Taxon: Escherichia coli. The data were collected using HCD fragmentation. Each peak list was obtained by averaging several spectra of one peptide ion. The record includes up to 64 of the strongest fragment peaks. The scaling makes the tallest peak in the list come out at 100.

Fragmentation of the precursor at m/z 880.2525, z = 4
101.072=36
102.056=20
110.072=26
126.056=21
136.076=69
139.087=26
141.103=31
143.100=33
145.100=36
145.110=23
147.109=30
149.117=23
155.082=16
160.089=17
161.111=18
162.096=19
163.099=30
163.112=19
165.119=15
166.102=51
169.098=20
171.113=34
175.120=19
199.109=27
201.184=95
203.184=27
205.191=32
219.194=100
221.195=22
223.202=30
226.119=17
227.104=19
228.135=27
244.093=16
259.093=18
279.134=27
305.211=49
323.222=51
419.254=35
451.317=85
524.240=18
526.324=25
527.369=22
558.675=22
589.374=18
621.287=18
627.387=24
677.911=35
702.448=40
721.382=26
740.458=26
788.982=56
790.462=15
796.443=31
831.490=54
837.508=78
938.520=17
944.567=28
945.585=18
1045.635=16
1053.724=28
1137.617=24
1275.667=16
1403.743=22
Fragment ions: 101.072 = imm(Q), 102.056 = imm(E), 305.211 = cleaved tag, 419.254 = b1, 451.317 = y1, 524.240 = internal PPDVN(deam), 526.324 = y9^3, 527.369 = y4^2, 558.675 = y10^3, 589.374 = b3, 621.287 = internal PPPDVN(deam), 702.448 = b4, 740.458 = y8^2, 788.982 = y9^2, 831.490 = b5, 837.508 = y10^2, 944.567 = b6, 945.585 = b6 13C, 1045.635 = b7, 1053.724 = y4, 1275.667 = b9, 1403.743 = b10
ID: (itraq8)-NLGIELTDDQLNITPPPDVN(deam)GLK(itraq8)K(itraq8) (prob. 99%)
Modifications: an iTRAQ 8-plex tag on the N-terminus, deamidation on N20, an iTRAQ 8-plex tag on K23 and an iTRAQ 8-plex tag on K24
Theoretical neutral mass: 3516.9807 Da
Cleavages seen: 13 of 23
Protein match: Catalase HPII (katE, P21179)
Location: 561-584
Organism: Escherichia coli
Residues the ladder does not order: L2-G3, L11-T14, P17-N20, G21-K23